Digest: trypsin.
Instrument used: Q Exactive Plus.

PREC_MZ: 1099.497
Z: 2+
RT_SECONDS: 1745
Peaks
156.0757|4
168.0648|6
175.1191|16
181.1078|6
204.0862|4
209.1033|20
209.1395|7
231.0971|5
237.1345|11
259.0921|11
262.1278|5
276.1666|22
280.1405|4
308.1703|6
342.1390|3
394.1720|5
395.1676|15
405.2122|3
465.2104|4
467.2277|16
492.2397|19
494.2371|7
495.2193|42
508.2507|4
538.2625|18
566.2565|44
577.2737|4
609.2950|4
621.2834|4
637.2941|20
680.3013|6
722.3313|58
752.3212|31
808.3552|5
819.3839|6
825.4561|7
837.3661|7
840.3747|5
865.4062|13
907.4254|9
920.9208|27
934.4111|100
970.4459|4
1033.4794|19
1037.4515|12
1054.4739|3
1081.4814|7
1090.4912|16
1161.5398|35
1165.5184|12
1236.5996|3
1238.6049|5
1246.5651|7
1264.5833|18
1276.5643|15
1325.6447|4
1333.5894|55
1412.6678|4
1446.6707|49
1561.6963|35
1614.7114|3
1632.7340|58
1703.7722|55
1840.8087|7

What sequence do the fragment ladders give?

The precursor ion at m/z 1099.497 carries charge 2+, so its neutral mass is 2196.979 Da.

Reading from the C-terminal end, the y series starts at water plus a proton (19.018):
y1 175.1191: +156.1013 = R
y2 276.1666: +101.0475 = T
y3 405.2122: +129.0456 = E
y4 492.2397: +87.0275 = S
y5 621.2834: +129.0437 = E
y6 722.3313: +101.0479 = T
y7 837.3661: +115.0348 = D
y8 934.4111: +97.0450 = P
y9 1033.4794: +99.0683 = V
y10 1161.5398: +128.0604 = Q
y11 1276.5643: +115.0245 = D
y12 1333.5894: +57.0251 = G
y13 1446.6707: +113.0813 = L/I
y14 1561.6963: +115.0256 = D
y15 1632.7340: +71.0377 = A
y16 1703.7722: +71.0382 = A
Last y ion to whole peptide (MH+): 494.21 = a stretch that the mass alone does not identify

b series, reading in from the N-terminus, initial value a proton (1.007):
b2 259.0921: +258.0848 = tentatively E + E
b4 495.2193: +236.1272 = a gap that fits H + V (order open)
b5 566.2565: +71.0372 = A
b6 637.2941: +71.0376 = A
b7 752.3212: +115.0271 = D
b8 865.4062: +113.0850 = L/I
b10 1037.4515: +172.0453 = a gap that fits D + G (order open)
b11 1165.5184: +128.0669 = Q
b12 1264.5833: +99.0649 = V

So far the sequence reads <gap 258.0848><gap 236.1272>AADLGDQVPDTESETR, with masses in place of the unread parts. Leu and Ile weigh the same, so both are written L.

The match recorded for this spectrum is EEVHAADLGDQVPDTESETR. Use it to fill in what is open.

258.0848: EE, 258.085 by calculation
236.1272: VH, 236.127 by calculation
Whole peptide: calculated 2196.977 Da, measured 2196.979.

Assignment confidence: near certain, 99%
Fragment matches: 175.1191 is y1, 276.1666 is y2, 405.2122 is y3, 492.2397 is y4, 621.2834 is y5, 722.3313 is y6, 837.3661 is y7, 934.4111 is y8, 1033.4794 is y9, 1161.5398 is y10, 1276.5643 is y11, 1333.5894 is y12, 1446.6707 is y13, 1561.6963 is y14, 1632.7340 is y15, 1703.7722 is y16, 920.9208 is y17(2+), 970.4459 is y18(2+), 259.0921 is b2, 495.2193 is b4, 566.2565 is b5, 637.2941 is b6, 752.3212 is b7, 865.4062 is b8, 1037.4515 is b10, 1165.5184 is b11, 1264.5833 is b12, 1614.7114 is y15-H2O, 808.3552 is y15-NH3(2+), 1246.5651 is b12-H2O, 231.0971 is a2, 467.2277 is a4, 538.2625 is a5, 609.2950 is a6, 1090.4912 is p-H2O(2+), 181.1078 is internal HA-CO, 209.1033 is internal HA, 209.1395 is internal VH-CO, 237.1345 is internal VH, 280.1405 is internal HAA, 308.1703 is internal VHA, 395.1676 is internal HAAD